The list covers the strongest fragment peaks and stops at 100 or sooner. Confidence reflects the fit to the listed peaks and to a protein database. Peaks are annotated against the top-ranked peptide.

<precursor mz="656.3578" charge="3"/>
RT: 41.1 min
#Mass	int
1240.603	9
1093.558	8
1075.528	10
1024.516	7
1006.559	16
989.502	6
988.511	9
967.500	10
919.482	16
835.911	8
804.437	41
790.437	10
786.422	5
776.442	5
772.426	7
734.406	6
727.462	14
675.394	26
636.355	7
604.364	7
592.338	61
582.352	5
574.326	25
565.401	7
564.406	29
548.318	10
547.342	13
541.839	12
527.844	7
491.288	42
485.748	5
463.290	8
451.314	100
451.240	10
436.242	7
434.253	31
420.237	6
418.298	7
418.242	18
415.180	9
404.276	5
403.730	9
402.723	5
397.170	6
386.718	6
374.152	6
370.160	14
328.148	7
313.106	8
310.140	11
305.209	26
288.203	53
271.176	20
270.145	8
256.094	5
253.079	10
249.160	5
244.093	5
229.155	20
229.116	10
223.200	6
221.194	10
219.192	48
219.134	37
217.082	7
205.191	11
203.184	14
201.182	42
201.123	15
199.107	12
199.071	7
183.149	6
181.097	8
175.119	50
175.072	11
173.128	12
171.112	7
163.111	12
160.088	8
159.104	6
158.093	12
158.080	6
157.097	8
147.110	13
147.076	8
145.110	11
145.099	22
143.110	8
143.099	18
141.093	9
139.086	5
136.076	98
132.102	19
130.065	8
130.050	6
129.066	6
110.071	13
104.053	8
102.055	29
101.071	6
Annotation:
451.314	y1
564.406	y2
727.462	y3
434.253	b1
547.342	b2
675.394	b3
804.437	b4
967.500	b5
1024.516	b6
1240.603	b8
420.237	y4-NH3++
786.422	b4-H2O
1093.558	b7-H2O
776.442	a4
101.071	immonium Q
102.055	immonium E
136.076	immonium Y
305.209	tag ion
What it could be:
1. [iTRAQ8plex]-ELQEYGSEYLK[iTRAQ8plex] (high, 99%)
Modifications: an iTRAQ 8-plex tag on the N-terminus and an iTRAQ 8-plex tag on K11 | Formula: C75[13C]14H139N19[15N]2O28 | Calculated mass: 1966.0509 Da | Mass error: +0.3 ppm | Bonds covered: 9 of 10 | Species: Penaeus vannamei | Precursor neutral mass: 1966.052 Da | Order not shown by the fragments: S7-E8

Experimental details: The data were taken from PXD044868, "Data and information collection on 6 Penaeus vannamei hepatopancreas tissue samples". Material from Penaeus vannamei was analysed. The sample: material: hepatopancreas; treatment: white spot syndrome virus infection; time: 12 h post infection. Protein digestion was performed with trypsin. Acquisition was done on Q Exactive HF.